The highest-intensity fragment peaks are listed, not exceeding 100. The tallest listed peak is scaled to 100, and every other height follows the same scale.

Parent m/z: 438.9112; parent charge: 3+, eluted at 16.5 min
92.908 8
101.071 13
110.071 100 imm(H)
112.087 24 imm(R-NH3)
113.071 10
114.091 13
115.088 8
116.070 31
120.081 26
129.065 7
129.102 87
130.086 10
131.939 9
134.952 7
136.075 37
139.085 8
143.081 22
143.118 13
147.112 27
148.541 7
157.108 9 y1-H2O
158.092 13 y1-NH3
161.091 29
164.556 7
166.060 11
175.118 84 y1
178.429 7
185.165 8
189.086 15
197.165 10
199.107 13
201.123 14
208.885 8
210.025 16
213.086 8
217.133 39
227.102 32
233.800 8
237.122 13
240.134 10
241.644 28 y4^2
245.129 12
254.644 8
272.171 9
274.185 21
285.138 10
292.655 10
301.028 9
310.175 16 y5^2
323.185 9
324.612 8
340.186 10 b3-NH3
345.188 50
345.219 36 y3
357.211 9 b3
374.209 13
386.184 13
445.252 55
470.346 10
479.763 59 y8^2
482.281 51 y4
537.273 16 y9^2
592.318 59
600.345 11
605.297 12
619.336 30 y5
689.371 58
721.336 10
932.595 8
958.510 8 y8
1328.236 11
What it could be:
1. KLDPEIHHGLR: secure, 99%
Formula: C58H95N19O16
Calculated mass: 1313.7204 Da
Intensity explained: 33%
Bonds covered: 6 of 10
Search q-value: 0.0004
Protein match: DNA-directed RNA polymerase subunit beta (rpoB, A0A0K2GAJ6)
Organism: Nitrospira moscoviensis
Observed mass: 1313.712 Da
Residues whose order the peaks leave open: K1-L2, P4-I6, G9-L10

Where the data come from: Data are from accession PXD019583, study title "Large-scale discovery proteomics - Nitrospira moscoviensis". Species sampled: Nitrospira moscoviensis. Digestion protease: trypsin. Instrument for these spectra: Q Exactive.